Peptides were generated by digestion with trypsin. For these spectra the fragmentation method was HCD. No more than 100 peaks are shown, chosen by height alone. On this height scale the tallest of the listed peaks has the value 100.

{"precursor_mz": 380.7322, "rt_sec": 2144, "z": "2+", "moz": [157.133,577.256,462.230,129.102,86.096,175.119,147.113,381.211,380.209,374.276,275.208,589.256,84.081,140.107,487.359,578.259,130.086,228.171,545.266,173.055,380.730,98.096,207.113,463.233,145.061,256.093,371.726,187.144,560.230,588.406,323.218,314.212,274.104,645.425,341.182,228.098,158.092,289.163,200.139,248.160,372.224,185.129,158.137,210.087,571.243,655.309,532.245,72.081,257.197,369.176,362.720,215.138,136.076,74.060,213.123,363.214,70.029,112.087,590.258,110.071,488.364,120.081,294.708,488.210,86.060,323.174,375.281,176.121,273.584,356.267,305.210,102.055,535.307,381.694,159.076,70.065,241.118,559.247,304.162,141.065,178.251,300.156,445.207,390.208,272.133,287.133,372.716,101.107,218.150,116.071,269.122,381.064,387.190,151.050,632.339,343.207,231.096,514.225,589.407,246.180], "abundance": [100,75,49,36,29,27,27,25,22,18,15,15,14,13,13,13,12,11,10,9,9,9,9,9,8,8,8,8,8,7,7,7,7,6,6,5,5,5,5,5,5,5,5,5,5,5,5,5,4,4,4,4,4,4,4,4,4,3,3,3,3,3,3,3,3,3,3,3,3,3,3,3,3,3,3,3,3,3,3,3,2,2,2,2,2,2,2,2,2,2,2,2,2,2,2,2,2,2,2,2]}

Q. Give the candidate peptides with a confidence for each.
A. N[Deamidated]GTIVKK
Probability: 99%

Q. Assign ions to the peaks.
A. [(72.08, "V immonium"), (74.06, "T immonium"), (84.08, "K-NH3 immonium"), (86.10, "L/I immonium"), (101.11, "K immonium"), (129.10, "y1-H2O"), (130.09, "y1-NH3"), (145.06, "a2"), (147.11, "y1"), (173.06, "b2"), (256.09, "b3-H2O"), (257.20, "y2-H2O"), (274.10, "b3"), (275.21, "y2"), (294.71, "y5(2+)"), (314.21, "y6-H2O(2+)"), (323.22, "y6(2+)"), (356.27, "y3-H2O"), (369.18, "b4-H2O"), (371.73, "prec-H2O(2+)"), (372.22, "prec-H2O(2+) 13C"), (374.28, "y3"), (375.28, "y3 13C"), (380.73, "prec(2+)"), (387.19, "b4"), (487.36, "y4"), (488.36, "y4 13C"), (588.41, "y5"), (589.41, "y5 13C"), (645.43, "y6")]

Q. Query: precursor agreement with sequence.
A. Error in ppm: +1.0 (calculated m/z 380.7318).

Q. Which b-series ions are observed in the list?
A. b2, b3 and b4.

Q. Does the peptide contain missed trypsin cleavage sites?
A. The chain stayed uncut after K6, which makes 1.

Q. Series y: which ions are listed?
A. y1, y2, y3, y4, y5 and y6.